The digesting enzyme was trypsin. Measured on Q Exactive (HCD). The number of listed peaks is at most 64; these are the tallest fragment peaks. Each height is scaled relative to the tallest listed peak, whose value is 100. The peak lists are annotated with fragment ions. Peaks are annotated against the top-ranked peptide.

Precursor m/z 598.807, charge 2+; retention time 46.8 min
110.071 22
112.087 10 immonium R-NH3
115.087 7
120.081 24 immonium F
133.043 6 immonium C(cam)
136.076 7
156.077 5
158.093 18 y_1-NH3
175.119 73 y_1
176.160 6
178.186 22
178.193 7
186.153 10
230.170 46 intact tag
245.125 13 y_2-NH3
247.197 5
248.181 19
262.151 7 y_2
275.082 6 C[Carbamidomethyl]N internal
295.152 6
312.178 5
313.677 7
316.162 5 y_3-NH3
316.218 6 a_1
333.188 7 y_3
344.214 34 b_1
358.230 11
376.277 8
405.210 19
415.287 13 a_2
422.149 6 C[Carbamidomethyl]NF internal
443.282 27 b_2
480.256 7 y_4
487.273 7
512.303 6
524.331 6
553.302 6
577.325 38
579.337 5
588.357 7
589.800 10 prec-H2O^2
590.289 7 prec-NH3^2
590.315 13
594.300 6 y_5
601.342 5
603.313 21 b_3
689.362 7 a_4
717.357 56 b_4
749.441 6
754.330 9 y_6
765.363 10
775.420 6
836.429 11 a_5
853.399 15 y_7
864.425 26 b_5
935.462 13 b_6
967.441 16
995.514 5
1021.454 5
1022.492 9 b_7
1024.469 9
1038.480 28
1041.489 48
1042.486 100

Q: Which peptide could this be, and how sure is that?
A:
* [TMT6plex]-NVC[Carbamidomethyl]NFASR (confident)

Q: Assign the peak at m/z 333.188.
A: The ion y_3 accounts for m/z 333.188: the last 3 residues (ASR), charge 1+.

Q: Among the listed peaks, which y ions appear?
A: y1, y2, y3, y4, y5, y6 and y7.

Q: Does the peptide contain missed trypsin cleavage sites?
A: No.